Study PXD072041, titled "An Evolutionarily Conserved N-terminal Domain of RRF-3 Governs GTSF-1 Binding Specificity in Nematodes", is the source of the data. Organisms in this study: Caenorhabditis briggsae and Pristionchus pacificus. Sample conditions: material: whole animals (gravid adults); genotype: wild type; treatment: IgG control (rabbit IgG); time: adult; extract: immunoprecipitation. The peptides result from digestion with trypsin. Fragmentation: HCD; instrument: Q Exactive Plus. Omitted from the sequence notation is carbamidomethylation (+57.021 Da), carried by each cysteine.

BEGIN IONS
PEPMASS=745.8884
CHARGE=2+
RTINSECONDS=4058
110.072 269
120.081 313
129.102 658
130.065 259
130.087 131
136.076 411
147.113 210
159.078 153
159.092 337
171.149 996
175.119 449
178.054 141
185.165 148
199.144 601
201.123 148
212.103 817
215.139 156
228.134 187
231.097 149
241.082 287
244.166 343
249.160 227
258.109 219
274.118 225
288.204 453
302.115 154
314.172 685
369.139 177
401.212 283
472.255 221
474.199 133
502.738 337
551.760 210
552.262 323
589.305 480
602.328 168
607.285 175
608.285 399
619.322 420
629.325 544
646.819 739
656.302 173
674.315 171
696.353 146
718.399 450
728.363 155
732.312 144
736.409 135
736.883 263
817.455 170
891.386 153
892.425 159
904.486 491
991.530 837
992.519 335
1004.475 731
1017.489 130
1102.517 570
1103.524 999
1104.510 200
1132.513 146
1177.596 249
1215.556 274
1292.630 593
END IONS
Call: VVDWSSVVSCKPK
How sure: near certain, 99%
Modified residues: only the fixed ones
Calculated monoisotopic mass: 1489.7599 Da
Error: +1.6 ppm
Explained intensity: 43%
Bond coverage: 10 of 12
Source protein: AMP-binding protein (WBGene00099433, A0A2A6CA51)
Position in protein: 163-175
Measured neutral mass: 1489.762 Da
Order taken from the database: S9-K11
Marked peaks: y1+ +K = 147.113; y2+ +P = 244.166; y5+ +SCK = 619.322; y6+ +V = 718.399; y7+ +V = 817.455; y8+ +S = 904.486; y9+ +S = 991.530; y10+ +W = 1177.596; y10++ = 589.305; y11+ +D = 1292.630; y11++ = 646.819; y12++ +V = 696.353; b2+ +VV = 199.144; b3+ +D = 314.172; b6+ +WSS = 674.315; y1-H2O+ = 129.102; y1-NH3+ = 130.087; b6-H2O+ = 656.302; a2+ = 171.149; prec-H2O++ = 736.883; immonium W = 159.092